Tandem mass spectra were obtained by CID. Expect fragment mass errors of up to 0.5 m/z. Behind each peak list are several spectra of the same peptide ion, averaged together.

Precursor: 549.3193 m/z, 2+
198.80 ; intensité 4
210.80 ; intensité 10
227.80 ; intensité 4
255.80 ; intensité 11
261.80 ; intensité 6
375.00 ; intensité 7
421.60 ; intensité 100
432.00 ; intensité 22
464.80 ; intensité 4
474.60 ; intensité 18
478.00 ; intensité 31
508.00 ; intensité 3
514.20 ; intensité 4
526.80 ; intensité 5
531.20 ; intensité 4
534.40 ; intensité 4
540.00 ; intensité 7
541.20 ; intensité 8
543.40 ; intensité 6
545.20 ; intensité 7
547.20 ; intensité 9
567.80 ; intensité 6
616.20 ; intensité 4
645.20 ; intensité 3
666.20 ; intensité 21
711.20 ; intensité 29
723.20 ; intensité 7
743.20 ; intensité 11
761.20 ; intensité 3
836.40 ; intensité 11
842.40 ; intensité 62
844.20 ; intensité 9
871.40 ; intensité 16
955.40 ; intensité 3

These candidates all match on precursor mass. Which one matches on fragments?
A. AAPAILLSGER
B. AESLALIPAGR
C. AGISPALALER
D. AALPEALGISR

Best fit: D
The b and y ions that match come to 3 for A, 1 for B, 1 for C and 14 for D.

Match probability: 99%
Marked peaks:
227.80 → a3
255.80 → b3
261.80 → y2
375.00 → y3
421.60 → y8^2
432.00 → y4
478.00 → y9^2
541.20 → precursor-17^2
545.20 → y5
616.20 → y6
666.20 → b7
723.20 → b8
836.40 → b9
842.40 → y8
955.40 → y9